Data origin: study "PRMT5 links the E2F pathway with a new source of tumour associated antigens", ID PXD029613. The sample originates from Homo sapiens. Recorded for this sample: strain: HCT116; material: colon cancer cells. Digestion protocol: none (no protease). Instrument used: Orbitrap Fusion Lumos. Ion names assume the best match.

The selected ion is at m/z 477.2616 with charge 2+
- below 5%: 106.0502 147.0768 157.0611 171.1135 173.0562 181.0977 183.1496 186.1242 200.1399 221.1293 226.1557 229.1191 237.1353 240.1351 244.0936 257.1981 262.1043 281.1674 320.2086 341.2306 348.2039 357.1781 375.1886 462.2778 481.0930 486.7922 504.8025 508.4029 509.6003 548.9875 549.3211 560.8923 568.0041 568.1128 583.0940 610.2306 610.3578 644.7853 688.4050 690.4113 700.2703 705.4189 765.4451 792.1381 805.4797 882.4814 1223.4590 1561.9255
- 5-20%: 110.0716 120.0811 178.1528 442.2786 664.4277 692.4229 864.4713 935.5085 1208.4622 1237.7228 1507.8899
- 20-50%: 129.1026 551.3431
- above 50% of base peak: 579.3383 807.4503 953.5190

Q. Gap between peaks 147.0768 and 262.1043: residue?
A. Gap: 115.0275 | Match: aspartate (D) | Residue mass: 115.0269

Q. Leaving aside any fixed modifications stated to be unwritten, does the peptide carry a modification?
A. None.

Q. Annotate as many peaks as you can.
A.
mz,ion
579.3383,b(5)
953.5190,precursor
807.4503,b(7)
551.3431,a(5)
692.4229,b(6)
110.0716,imm. H
664.4277,a(6)
442.2786,b(4)
262.1043,y(2)
229.1191,ID internal
244.0936,y(2)-H2O
200.1399,b(2)
281.1674,b(5)-H2O^2
147.0768,y(1)
357.1781,y(3)-H2O
375.1886,y(3)

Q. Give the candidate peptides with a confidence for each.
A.
1. KANKHIDQ | 0.95

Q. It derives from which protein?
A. Guanylyl cyclase-activating protein 3 (GUCA1C, O95843), residues 52 to 59.

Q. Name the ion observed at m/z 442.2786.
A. m/z 442.2786 is assigned as b(4), that is, the first 4 residues (KANK), charge 1+.

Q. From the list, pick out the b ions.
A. b2, b4, b5, b6 and b7.